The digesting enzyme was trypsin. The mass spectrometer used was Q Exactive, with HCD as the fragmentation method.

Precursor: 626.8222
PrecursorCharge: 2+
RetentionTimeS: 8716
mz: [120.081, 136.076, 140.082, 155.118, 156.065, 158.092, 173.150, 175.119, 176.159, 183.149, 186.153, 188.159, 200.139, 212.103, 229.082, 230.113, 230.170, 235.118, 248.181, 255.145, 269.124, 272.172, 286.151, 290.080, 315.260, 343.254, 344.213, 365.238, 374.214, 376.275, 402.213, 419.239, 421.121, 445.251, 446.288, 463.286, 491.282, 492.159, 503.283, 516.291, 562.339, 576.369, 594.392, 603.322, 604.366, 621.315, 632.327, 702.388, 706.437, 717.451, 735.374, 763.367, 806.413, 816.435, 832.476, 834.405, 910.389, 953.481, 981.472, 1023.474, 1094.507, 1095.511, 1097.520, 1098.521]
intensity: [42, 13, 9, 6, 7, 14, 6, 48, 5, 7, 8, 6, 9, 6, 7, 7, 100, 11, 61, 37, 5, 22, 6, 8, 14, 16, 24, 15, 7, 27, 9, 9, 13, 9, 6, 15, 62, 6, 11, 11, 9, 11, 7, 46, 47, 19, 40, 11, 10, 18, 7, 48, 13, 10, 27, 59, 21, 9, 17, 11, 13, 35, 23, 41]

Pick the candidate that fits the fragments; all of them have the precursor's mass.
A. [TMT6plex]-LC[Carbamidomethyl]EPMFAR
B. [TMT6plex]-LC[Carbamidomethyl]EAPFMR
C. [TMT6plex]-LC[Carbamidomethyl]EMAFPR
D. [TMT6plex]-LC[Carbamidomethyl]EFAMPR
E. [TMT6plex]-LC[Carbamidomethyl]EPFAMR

Option C, [TMT6plex]-LC[Carbamidomethyl]EMAFPR.

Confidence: confident, 99%
Matched peaks:
immonium F: 120.08
y1-NH3: 158.09
y1: 175.12
tag ion: 230.17
y2-NH3: 255.15
y2: 272.17
a1: 315.26
b1: 343.25
y3-NH3: 402.21
y3: 419.24
int C[Carbamidomethyl]EM: 421.12
int C[Carbamidomethyl]EMA: 492.16
b2: 503.28
y5: 621.32
b3: 632.33
a4: 735.37
b4: 763.37
a5: 806.41
b5: 834.41
y7: 910.39
a6: 953.48
b6: 981.47